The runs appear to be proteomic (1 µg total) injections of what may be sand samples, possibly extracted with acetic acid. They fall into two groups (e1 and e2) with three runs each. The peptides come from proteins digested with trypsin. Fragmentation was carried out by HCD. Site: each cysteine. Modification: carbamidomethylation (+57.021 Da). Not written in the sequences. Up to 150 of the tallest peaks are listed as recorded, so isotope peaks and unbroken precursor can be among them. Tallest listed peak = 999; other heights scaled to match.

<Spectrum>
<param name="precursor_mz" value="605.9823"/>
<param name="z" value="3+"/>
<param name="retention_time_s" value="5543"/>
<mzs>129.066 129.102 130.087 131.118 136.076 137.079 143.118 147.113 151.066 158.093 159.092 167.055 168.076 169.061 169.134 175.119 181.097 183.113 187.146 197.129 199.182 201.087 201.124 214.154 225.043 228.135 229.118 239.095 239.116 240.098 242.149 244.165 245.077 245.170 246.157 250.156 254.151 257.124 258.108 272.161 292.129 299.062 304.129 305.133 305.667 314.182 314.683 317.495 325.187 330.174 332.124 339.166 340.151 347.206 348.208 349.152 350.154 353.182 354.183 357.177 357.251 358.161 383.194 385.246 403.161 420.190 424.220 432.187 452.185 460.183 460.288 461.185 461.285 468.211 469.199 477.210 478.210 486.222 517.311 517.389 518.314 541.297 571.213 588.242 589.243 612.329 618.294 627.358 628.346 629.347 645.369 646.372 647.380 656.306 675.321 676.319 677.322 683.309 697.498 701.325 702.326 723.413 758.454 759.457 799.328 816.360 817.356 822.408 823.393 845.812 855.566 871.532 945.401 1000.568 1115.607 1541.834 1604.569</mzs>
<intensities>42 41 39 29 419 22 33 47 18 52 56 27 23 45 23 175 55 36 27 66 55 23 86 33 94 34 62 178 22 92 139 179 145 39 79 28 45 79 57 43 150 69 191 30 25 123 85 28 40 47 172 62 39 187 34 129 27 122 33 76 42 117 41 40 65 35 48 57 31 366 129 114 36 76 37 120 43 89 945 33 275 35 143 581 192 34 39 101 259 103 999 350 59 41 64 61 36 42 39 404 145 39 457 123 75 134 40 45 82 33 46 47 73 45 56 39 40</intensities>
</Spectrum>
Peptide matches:
1. (pyro)-QGYQQLDEIIQGLTAR (0.99)
Modifications: cyclisation to pyroglutamate on the N-terminus
Chemical formula: C79H126N22O27
Matched intensity: 76%
Bonds covered: 14 of 15
Measured neutral mass: 1814.925 Da
Fragment matches:
- 175.119: y1 +R
- 246.157: y2 +A
- 347.206: y3 +T
- 460.288: y4 +L
- 517.311: y5 +G
- 645.369: y6 +Q
- 758.454: y7 +I
- 871.532: y8 +I
- 1115.607: y10 +DE
- 169.061: b2 +(pyro)-QG
- 332.124: b3 +Y
- 460.183: b4 +Q
- 588.242: b5 +Q
- 701.325: b6 +L
- 816.360: b7 +D
- 945.401: b8 +E
- 158.093: y1-NH3
- 330.174: y3-NH3
- 250.156: y5-H2O++
- 627.358: y6-H2O
- 628.346: y6-NH3
- 314.182: y6-H2O++
- 571.213: b5-NH3
- 683.309: b6-H2O
- 799.328: b7-NH3
- 304.129: a3
- 432.187: a4
- 201.124: internal LD-CO
- 214.154: internal QL-CO
- 229.118: internal LD
- 242.149: internal QL
- 245.077: internal DE
- 254.151: internal GLT-H2O
- 257.124: internal QQ
- 272.161: internal GLT
- 292.129: internal YQ
- 340.151: internal LDE-H2O
- 349.152: internal GYQ
- 357.177: internal QLD
- 358.161: internal LDE
- 420.190: internal YQQ
- 477.210: internal GYQQ
- 486.222: internal QLDE
- 136.076: Y immonium
- 137.079: Y immonium isotope
- 305.133: a3 isotope
- 314.683: y6-H2O++ isotope
- 348.208: y3 isotope
- 350.154: internal GYQ isotope
- 461.185: b4 isotope
- 478.210: internal GYQQ isotope
- 518.314: y5 isotope
- 589.243: b5 isotope
- 629.347: y6-NH3 isotope
- 646.372: y6 isotope
- 647.380: y6 2nd isotope
- 702.326: b6 isotope
- 759.457: y7 isotope